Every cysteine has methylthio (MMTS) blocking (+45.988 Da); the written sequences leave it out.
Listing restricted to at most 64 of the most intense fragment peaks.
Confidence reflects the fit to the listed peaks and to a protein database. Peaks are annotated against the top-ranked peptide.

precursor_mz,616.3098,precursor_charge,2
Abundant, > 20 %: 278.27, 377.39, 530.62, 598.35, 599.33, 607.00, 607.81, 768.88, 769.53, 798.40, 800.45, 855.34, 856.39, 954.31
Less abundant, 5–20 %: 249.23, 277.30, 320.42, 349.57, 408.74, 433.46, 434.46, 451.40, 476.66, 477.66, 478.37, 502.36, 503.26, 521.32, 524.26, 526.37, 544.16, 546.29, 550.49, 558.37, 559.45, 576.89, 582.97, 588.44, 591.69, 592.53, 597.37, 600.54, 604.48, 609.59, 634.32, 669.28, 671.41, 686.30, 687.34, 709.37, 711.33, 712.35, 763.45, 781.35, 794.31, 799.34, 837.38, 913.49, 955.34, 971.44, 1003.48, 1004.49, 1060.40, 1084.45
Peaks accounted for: 451.40 [y(3)]; 598.35 [y(4)]; 711.33 [y(5)]; 798.40 [y(6)]; 855.34 [y(7)]; 954.31 [y(8)]; 278.27 [b(3)]; 377.39 [b(4)]; 521.32 [b(6)]; 634.32 [b(7)]; 781.35 [b(8)]; 837.38 [y(7)-H2O]; 550.49 [y(9)-H2O²⁺]; 503.26 [b(6)-H2O]; 763.45 [b(8)-H2O]; 607.00 [prec-H2O²⁺]; 599.33 [y(4) 13C]; 712.35 [y(5) 13C]; 799.34 [y(6) 13C]; 856.39 [y(7) 13C]; 955.34 [y(8) 13C]
Best hit: GGYVGSIFFER, almost certain
Formula: C58H82N14O16
Calculated mass: 1230.6033 Da
Explained intensity: 52%
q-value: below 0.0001
Residues whose order the peaks leave open: G1-Y3, F9-R11

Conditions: Species sampled: Bemisia tabaci. Experimental condition: material: whole adult insects; medium: cotton seedlings. The sample was digested using trypsin. The mass spectrometer used for acquisition was LTQ Orbitrap Velos. Expect fragment mass errors of up to 0.5 m/z.